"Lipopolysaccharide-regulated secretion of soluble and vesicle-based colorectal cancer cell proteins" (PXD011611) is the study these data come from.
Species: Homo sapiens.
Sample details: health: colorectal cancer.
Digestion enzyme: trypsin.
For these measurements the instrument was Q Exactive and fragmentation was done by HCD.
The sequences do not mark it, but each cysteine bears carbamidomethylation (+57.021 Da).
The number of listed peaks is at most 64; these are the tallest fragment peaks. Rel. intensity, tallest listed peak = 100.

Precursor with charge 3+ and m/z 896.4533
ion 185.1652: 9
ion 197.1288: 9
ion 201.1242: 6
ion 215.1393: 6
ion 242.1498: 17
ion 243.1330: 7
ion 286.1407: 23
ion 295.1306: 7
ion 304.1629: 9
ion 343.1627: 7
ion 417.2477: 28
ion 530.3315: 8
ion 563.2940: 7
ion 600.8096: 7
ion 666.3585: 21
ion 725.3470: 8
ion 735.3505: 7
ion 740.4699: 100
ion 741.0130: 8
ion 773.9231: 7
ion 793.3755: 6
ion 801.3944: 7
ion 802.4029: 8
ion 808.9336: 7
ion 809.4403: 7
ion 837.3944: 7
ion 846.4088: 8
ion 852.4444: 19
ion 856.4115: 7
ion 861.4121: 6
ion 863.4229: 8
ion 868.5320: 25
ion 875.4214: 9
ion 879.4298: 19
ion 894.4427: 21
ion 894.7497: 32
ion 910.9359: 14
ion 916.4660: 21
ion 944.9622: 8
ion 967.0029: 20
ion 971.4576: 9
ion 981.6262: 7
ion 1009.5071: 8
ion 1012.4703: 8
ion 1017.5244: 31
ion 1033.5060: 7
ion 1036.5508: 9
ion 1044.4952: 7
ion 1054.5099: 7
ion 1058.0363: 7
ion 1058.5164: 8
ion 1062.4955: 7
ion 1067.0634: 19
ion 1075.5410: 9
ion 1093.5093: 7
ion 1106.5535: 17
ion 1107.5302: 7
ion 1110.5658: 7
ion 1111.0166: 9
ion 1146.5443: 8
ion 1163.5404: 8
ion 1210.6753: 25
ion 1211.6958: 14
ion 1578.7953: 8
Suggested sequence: QIAEGTSISEM[Oxidation]WQNDLQPLLIER - strong
Mods: oxidation on M11 | Mass error: +4.0 ppm | Share of listed intensity explained: 29% | Cleavages seen: 9 of 22 | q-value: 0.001 | Protein match: Glutaminyl-peptide cyclotransferase (QPCT, Q16769) | Precursor neutral mass: 2686.338 Da
Peaks accounted for:
y(2)+	304.1629
y(3)+	417.2477
y(4)+	530.3315
y(6)+	740.4699
y(7)+	868.5320
y(8)+	981.6262
y(10)+	1210.6753
b(2)+	242.1498
b(11)+	1163.5404
internal-NDL	343.1627